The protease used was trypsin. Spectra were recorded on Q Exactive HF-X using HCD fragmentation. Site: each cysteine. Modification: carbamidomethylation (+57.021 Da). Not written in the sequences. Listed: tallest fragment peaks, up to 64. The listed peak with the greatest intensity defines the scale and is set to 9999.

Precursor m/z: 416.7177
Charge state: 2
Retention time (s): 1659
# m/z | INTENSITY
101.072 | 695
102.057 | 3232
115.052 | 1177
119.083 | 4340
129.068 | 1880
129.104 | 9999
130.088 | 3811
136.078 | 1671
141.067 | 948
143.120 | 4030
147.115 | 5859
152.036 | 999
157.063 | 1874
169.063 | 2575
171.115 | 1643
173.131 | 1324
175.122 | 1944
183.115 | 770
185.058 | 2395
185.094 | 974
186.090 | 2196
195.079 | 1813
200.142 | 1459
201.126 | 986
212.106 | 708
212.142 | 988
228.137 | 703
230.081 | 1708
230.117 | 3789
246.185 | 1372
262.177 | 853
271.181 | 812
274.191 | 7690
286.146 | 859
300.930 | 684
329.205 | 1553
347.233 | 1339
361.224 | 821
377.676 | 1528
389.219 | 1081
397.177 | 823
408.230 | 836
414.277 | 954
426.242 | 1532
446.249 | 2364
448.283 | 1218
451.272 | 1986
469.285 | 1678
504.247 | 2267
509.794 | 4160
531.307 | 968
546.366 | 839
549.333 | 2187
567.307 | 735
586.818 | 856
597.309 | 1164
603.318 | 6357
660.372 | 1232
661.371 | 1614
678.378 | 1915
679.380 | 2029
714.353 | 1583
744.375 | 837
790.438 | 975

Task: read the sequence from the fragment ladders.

The precursor is at m/z 416.7177, its charge is 2+, and its neutral mass is 831.421 Da.

Reading from the C-terminal end, the y series starts at water plus a proton (19.018):
y1 175.122: +156.104 = R
y2 274.191: +99.069 = V
y3 389.219: +115.028 = D
y4 504.247: +115.028 = D
y5 603.318: +99.071 = V
Final y -> MH+: 229.11 = a gap that could be Q + T

The steps fix [229.11 Da]VDDVR, where a mass stands for residues that they leave open.

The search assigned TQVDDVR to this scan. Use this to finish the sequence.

229.11: TQ, 229.106 by calculation
The peptide's calculated mass is 831.409 Da.

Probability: 99%
What each peak is: {"101.072": "Imm-Q", "175.122": "y1", "212.106": "b2-18", "230.117": "b2", "274.191": "y2", "389.219": "y3", "504.247": "y4", "603.318": "y5", "714.353": "y6-17"}